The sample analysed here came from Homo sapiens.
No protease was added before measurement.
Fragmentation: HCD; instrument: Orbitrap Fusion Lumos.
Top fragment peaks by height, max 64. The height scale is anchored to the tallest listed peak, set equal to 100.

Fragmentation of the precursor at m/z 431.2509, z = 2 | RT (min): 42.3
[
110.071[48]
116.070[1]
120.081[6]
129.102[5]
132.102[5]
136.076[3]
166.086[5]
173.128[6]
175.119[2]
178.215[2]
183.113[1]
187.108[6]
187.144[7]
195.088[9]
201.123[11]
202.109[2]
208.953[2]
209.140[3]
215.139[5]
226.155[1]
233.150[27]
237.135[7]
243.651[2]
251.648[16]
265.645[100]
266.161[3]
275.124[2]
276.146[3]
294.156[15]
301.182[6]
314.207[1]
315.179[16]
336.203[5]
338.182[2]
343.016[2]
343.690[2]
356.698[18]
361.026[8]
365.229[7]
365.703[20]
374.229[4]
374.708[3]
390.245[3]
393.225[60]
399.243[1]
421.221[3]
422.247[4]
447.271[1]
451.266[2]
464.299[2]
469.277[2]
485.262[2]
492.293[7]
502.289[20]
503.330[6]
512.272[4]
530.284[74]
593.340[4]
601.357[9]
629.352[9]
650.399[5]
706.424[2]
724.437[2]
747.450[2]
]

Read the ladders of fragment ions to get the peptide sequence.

With m/z 431.2509 and charge 2+, the precursor has a neutral mass of 860.487 Da.

y series, read from the C-terminus, starting from water plus a proton (19.018):
y1 132.102: +113.084 = L/I
y2 233.150: +101.048 = T
y4 469.277: +236.127 = perhaps H + V (order unknown)
y? 724.437: +255.160 = perhaps R + V (order unknown)
From the last y ion to the intact peptide (MH+): 137.06 = H

b series (read from the N-terminus; start 1.007, a proton):
b2 195.088: +194.081 = perhaps G + H (order unknown)
b3 294.156: +99.068 = V
b4 393.225: +99.069 = V
b5 530.284: +137.059 = H
b6 629.352: +99.068 = V
Interval from the last b ion to the full peptide (MH+ less H2O): 214.13 = perhaps L/I + T (order unknown)

Given the precursor mass, the b ion at 195.088 and the y ion at 724.437 break bonds that are 57.02 apart: G

The sequence assigned to this spectrum is HGVVHVTI, and its computed mass is 860.487 Da. The mass differences alone cannot distinguish L from I.

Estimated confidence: high, 99%
Assignments: 132.102 [y1], 233.150 [y2], 469.277 [y4], 724.437 [y7], 195.088 [b2], 294.156 [b3], 393.225 [b4], 530.284 [b5], 265.645 [b5^2+], 629.352 [b6], 315.179 [b6^2+], 365.703 [b7^2+], 215.139 [y2-18], 314.207 [y3-18], 451.266 [y4-18], 706.424 [y7-18], 276.146 [b3-18], 512.272 [b5-18], 356.698 [b7-18^2+], 266.161 [a3], 365.229 [a4], 502.289 [a5], 601.357 [a6], 422.247 [precursor-18^2+], 173.128 [int(VT-28)], 183.113 [int(VT-18)], 201.123 [int(VT)], 209.140 [int(VH-28)], 237.135 [int(VH)], 336.203 [int(VVH)], 338.182 [int(HVT)], 110.071 [H immonium]